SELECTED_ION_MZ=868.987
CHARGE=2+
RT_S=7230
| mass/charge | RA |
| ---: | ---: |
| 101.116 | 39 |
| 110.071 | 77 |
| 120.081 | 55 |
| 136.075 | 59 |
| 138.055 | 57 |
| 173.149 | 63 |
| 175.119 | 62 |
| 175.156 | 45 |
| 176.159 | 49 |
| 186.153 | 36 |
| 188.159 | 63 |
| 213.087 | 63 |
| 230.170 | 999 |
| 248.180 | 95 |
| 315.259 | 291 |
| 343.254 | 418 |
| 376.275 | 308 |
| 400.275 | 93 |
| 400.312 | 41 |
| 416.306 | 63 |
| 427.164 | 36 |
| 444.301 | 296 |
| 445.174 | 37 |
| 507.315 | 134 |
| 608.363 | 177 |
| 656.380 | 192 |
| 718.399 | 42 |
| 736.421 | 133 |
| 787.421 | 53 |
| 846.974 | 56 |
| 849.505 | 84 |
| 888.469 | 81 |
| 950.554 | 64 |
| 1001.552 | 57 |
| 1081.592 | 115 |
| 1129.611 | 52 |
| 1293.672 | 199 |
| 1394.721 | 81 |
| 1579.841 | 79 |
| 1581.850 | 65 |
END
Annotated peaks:
213.087	int PD
230.170	whole tag
315.259	a1
343.254	b1
376.275	y1
416.306	a2
444.301	b2
445.174	int TPDM
507.315	y2
608.363	y3
656.380	b4
736.421	y4
787.421	b5
849.505	y5
888.469	b6
950.554	y6
1001.552	b7
1081.592	y7
1129.611	b8
1293.672	y9
1394.721	y10
Best match: [TMT6plex]-ITPDMTLQTMK[TMT6plex]
Est. probability: 0.99
Formula: C70[13C]8H135N15[15N]2O22S2
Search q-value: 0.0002
Protein's organism: Mus musculus
Measured neutral mass: 1735.959 Da
Residues whose order the peaks leave open: P3-D4

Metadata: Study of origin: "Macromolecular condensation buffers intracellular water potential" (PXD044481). Derived from Mus musculus. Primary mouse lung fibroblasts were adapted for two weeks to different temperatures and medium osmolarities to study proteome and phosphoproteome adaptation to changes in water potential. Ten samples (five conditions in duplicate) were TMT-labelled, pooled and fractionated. Experimental condition: material: primary lung fibroblasts; tmt channels: control, hypoosmotic, hyperosmotic, low temperature, high temperature (duplicates) mixed in one run. Digestion was done with trypsin. Fragment spectra were generated by HCD and measured on Q Exactive.